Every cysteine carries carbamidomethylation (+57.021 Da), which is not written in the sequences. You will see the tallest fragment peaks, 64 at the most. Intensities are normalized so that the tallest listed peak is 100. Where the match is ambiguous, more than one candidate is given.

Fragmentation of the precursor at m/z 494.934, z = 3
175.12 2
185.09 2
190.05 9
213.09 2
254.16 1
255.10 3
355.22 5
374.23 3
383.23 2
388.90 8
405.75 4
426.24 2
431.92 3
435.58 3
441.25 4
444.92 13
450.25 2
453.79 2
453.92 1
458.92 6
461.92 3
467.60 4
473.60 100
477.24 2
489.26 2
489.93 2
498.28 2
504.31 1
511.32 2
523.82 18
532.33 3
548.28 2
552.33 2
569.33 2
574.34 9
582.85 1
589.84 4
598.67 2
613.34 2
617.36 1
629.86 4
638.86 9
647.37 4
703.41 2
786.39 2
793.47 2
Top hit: [Acetyl]-M[Oxidation]ETPRPVVSRRP
Estimated probability: 90%
Calculated mass: 1481.7773 Da
Cleavages seen: 4 of 11
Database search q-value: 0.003
Precursor neutral mass: 1481.780 Da
Peak assignments:
ion	m/z
b1	190.05
y2-H2O	254.16
b2-CH4SO	255.10
y9^3	355.22
int PVVS	383.23
y10^3	388.90
y7^2	405.75
y11^3	431.92
precursor-CH4SO^3	473.60
y4-NH3	498.28
y9-NH3^2	523.82
y9^2	532.33
y10-NH3^2	574.34
y10^2	582.85
y11-NH3^2	638.86
y11^2	647.37
y7-NH3	793.47

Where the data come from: No protease digestion was performed before the peptides were measured. Measurements were performed with Q Exactive as the instrument.